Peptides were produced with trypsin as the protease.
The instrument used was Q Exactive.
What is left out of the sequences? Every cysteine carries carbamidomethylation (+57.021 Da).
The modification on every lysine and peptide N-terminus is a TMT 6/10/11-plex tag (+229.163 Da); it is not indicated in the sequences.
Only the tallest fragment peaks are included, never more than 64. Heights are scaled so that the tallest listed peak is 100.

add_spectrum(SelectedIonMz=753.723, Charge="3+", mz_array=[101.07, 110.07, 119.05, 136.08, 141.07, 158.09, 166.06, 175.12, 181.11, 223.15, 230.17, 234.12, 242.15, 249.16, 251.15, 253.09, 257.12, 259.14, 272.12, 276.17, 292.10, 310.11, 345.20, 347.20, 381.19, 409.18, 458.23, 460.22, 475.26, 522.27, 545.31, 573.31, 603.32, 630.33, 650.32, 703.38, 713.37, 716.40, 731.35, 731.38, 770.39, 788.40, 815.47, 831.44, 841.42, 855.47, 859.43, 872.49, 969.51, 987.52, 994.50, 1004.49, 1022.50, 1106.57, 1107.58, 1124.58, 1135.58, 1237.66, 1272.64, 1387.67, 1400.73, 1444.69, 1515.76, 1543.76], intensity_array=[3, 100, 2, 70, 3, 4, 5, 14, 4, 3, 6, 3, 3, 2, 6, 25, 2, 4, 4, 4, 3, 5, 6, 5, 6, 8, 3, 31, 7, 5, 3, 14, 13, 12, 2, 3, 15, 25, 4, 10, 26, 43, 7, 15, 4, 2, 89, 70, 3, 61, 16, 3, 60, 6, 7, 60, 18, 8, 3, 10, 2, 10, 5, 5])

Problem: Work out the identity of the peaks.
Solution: 110.07 (imm(H)) | 859.43 (b7) | 872.49 (y8) | 136.08 (imm(Y)) | 987.52 (y9) | 1022.50 (b8) | 1124.58 (y10) | 788.40 (b6) | 460.22 (b2) | 770.39 (b6-18) | 253.09 (HD internal) | 716.40 (y6) | 1135.58 (b9) | 994.50 (a8) | 831.44 (a7) | 713.37 (b5-18) | 175.12 (y1) | 573.31 (b3) | 603.32 (y5) | 630.33 (b4) | 731.38 (b5) | 1444.69 (b12) | 1387.67 (b11) | 409.18 (HDGV internal) | 1237.66 (y11) | 815.47 (y7) | 475.26 (y4) | 1107.58 (y10-18 M+1) | 345.20 (b1) | 251.15 (IH internal) | 230.17 (whole tag) | 1106.57 (y10-18) | 1543.76 (b13) | 310.11 (HDG internal) | 347.20 (y3) | 1515.76 (a13) | 259.14 (y2-17) | 272.12 (DGV internal) | 158.09 (y1-17) | 841.42 (b7-18) | 276.17 (y2) | 1272.64 (b10) | 242.15 (IQ internal) | 458.23 (y4-17) | 703.38 (a5) | 101.07 (imm(Q)) | 545.31 (a3) | 1004.49 (b8-18) | 223.15 (IH-28 internal) | 969.51 (y9-18) | 855.47 (y8-17) | 1400.73 (y12) | 257.12 (QQ internal)

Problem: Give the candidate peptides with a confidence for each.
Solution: DDIGTGAYIHDGVIQQATR
Probability: 0.99
Close rivals: nothing close